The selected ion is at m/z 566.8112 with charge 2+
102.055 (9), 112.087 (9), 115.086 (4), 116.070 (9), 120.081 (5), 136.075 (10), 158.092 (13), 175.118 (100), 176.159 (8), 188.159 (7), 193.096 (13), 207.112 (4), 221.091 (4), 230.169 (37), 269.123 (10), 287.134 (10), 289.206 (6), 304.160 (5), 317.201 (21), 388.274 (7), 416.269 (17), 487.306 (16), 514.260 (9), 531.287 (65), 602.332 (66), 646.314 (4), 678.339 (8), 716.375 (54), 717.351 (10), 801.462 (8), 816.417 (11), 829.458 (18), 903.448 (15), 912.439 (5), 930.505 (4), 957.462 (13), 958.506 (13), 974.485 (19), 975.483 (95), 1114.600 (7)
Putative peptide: (tmt)-SVADNLER
Certainty: 99%
Runners-up: n/a
PTMs: a TMT 6/10/11-plex tag on the N-terminus
Chemical formula: C44[13C]4H82N13[15N]O17
Calculated mass: 1131.6087 Da
Species: Nematostella vectensis
Marked peaks: 175.118 y(1), 602.332 b(4), 531.287 y(4), 716.375 b(5), 230.169 whole tag, 317.201 b(1), 829.458 b(6), 416.269 b(2), 487.306 b(3), 158.092 y(1)-NH3, 958.506 b(7), 816.417 y(7), 717.351 y(6), 287.134 y(2)-NH3, 112.087 immonium R-NH3, 514.260 y(4)-NH3, 102.055 immonium E, 801.462 a(6), 388.274 a(2), 289.206 a(1), 304.160 y(2), 646.314 y(5), 930.505 a(7)

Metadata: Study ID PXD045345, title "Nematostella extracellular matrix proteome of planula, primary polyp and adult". The specimen is from Nematostella vectensis. Sample conditions: material: decellularized mesoglea (extracellular matrix). Enzyme: trypsin. The peptides were measured on Q Exactive.